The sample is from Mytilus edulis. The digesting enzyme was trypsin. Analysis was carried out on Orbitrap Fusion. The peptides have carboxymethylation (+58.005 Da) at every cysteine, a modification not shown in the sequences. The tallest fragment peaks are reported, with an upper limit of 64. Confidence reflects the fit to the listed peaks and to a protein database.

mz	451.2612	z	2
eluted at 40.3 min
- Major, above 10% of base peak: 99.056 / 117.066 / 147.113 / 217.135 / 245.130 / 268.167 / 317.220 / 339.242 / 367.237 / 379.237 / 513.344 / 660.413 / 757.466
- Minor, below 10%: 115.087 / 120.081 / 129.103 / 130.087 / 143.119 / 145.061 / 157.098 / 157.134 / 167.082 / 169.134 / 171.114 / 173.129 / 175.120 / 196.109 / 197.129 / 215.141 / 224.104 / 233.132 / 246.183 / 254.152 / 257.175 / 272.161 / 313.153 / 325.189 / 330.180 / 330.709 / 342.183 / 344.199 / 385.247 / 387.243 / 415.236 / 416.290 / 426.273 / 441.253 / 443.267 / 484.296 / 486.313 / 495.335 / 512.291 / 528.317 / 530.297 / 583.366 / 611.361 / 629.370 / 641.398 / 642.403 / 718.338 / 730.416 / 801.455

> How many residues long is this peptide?
The peptide has 9 residues.

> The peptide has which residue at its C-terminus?
Lysine, written K.

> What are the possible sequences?
GSPFPVAVK
Reliability: confident

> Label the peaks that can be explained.
117.066: a2; 120.081: imm F; 129.103: y1-H2O; 130.087: y1-NH3; 143.119: internal VA-CO; 145.061: b2; 147.113: y1; 169.134: internal PV-CO; 171.114: internal VA; 197.129: internal PV; 217.135: internal PF-CO; 224.104: b3-H2O; 245.130: internal PF; 246.183: y2; 257.175: y5²⁺; 268.167: internal PVA; 317.220: y3; 330.709: y6²⁺; 342.183: internal PFP; 344.199: internal FPV; 367.237: internal PVAV; 379.237: y7²⁺; 415.236: internal FPVA; 416.290: y4; 441.253: internal PFPV; 512.291: internal PFPVA; 513.344: y5; 611.361: internal PFPVAV; 660.413: y6; 757.466: y7

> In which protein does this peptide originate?
FLNA (MEDL_20938, A0A8S3RF35), residues 187 to 195.